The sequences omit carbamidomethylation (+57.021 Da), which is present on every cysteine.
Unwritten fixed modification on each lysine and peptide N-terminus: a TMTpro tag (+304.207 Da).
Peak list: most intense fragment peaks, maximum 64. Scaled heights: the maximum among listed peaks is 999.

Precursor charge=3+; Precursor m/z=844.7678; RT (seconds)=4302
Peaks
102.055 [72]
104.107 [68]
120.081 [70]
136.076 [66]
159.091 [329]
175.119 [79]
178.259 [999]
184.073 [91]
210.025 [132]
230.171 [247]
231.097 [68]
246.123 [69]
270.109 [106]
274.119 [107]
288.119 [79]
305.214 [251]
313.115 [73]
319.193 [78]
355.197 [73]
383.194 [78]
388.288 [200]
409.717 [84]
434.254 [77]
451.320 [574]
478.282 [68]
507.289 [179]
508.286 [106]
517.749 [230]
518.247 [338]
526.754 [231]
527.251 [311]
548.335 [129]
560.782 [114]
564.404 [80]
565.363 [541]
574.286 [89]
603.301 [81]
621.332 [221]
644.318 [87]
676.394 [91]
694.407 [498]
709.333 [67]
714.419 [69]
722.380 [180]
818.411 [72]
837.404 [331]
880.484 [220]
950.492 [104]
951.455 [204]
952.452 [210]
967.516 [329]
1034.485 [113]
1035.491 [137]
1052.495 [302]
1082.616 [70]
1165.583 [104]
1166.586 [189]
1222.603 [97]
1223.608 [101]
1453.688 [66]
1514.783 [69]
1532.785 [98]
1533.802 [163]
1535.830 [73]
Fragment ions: y1+ 451.32, y2+ 565.36, y3+ 694.41, y4+ 880.48, y5+ 967.52, b1+ 507.29, b2+ 621.33, b3+ 722.38, b4+ 837.40, b5+ 951.46, b6+ 1052.50, b7+ 1165.58, b8+ 1222.60, y2-NH3+ 548.34, y3-H2O+ 676.39, y5-NH3+ 950.49, b6-H2O+ 1034.49, internal TE 231.10, internal SW-CO 246.12, internal GTE-H2O 270.11, internal SW 274.12, internal GTE 288.12, imm(E) 102.06, imm(W) 159.09, intact tag 305.21, b5+ iso1 952.45, b6-H2O+ iso1 1035.49, b8+ iso1 1223.61
Candidate: W[Oxidation]NTDNTLGTEISWENK
Confidence in the match: fairly confident
Chemical formula: C99[13C]14H172N24[15N]4O37
Theoretical neutral mass: 2531.2789 Da
Matched intensity: 53%
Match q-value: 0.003
From protein: Non-selective voltage-gated ion channel VDAC3 (Vdac3, Q60931)
Species: Mus musculus
Neutral mass: 2531.282 Da

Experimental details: Organism: Mus musculus. Experimental condition: material: heart. Enzymatic digestion was performed using trypsin. Fragment spectra were generated by HCD and measured on Orbitrap Fusion Lumos.